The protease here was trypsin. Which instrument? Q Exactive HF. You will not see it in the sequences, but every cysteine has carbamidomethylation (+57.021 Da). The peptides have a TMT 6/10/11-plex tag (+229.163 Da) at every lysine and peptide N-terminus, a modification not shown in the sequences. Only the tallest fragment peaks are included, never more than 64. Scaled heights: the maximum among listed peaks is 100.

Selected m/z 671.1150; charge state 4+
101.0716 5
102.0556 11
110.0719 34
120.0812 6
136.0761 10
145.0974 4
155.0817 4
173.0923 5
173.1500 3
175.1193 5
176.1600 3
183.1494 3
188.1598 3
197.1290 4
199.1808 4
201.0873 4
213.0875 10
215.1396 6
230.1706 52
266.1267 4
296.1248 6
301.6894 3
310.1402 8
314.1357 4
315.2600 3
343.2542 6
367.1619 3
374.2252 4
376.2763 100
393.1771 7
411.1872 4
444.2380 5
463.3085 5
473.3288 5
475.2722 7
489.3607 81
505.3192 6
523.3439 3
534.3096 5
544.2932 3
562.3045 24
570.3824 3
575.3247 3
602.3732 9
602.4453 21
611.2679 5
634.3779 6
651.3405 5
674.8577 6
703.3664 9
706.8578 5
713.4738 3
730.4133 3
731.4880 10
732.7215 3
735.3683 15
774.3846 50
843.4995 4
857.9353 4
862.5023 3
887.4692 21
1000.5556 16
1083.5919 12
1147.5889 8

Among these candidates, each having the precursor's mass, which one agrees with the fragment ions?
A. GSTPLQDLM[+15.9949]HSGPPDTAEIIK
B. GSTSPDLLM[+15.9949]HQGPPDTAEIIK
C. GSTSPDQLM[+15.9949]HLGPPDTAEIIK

The peptide is GSTSPDLLM[+15.9949]HQGPPDTAEIIK (B). Ion types: b and y; matched: 8 for A, 13 for B and 10 for C.

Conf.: firm
Peak labels: y1 376.28, y2 489.36, y3 602.45, y4 731.49, b2 374.23, b3 475.27, b4 562.30, b6 774.38, b7 887.47, b8 1000.56, b9 1147.59, b11++ 706.86, b12++ 735.37, y4-H2O 713.47, b4-H2O 544.29, b9-CH4SO 1083.59, a4 534.31, internal TA-CO 145.10, internal GP 155.08, internal TA 173.09, internal AE 201.09, internal PD 213.09, internal HQ 266.13, internal PDT-H2O 296.12, internal PPD 310.14, internal PDT 314.14, internal GPPD 367.16, internal PPDT 411.19, internal PPDTAE 611.27, imm. Q 101.07, imm. E 102.06, imm. H 110.07, cleaved tag 230.17